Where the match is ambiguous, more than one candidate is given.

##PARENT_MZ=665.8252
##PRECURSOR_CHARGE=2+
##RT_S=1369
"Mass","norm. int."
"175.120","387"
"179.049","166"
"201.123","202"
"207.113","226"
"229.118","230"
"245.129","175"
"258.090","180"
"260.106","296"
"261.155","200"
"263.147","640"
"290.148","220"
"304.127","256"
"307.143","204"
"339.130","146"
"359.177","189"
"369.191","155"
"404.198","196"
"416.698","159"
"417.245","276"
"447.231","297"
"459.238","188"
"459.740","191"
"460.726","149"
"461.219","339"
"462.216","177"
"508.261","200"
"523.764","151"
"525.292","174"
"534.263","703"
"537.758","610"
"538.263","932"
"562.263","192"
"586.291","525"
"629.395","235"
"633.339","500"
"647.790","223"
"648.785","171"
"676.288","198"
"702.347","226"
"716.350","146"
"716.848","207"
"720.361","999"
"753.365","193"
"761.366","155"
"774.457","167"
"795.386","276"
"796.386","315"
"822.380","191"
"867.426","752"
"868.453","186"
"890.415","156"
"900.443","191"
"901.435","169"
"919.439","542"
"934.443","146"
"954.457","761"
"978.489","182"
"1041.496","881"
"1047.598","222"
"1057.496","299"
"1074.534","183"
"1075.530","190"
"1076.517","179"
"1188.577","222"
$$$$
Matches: {"AAFSSFSVSGGTGR": 0.99}
Mods: none
Chemical formula: C57H87N17O20
Theoretical neutral mass: 1329.6313 Da
Precursor mass error: +3.4 ppm
Share of listed intensity explained: 33%
Bond coverage: 9 of 13
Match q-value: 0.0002
Protein match: Keratin 4 (KRT4, M3Y5M4)
Order taken from the database: G10-G13
Ion assignments: 175.120 (y1), 447.231 (y5), 534.263 (y6), 633.339 (y7), 720.361 (y8), 867.426 (y9), 954.457 (y10), 1041.496 (y11), 1188.577 (y12), 290.148 (b3), 702.347 (y8-18), 359.177 (b4-18)

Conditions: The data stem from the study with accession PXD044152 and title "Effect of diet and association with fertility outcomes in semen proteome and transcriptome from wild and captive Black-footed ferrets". The analysed material came from Mustela nigripes. Conditions of this sample: material: semen (pooled by diet group); method: C18 nanoLC 60 min, Orbitrap Exploris 480, data-dependent acquisition. The proteins had been digested by trypsin.